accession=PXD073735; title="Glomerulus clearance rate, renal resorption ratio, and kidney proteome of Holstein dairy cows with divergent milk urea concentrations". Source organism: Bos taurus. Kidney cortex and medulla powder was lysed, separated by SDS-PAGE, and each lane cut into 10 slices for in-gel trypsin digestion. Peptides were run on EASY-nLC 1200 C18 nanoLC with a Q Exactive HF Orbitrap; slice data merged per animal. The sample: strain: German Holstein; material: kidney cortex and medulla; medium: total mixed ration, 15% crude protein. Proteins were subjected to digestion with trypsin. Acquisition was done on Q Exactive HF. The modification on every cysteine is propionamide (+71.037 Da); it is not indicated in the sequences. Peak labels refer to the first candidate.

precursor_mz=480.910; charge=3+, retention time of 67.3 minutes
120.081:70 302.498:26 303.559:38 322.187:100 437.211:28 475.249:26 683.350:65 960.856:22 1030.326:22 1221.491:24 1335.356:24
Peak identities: 322.187 (y2), 437.211 (y3), 683.350 (y5), 120.081 (imm. F)
Proposed sequence: GGDLTNTVFVDFR, 0.90
Molecular formula: C64H97N17O21 | Matched intensity: 59% | Cleavages seen: 3 of 12 | From protein: Sodium/calcium exchanger 1 (SLC8A1, P48765) | Organism: Bos taurus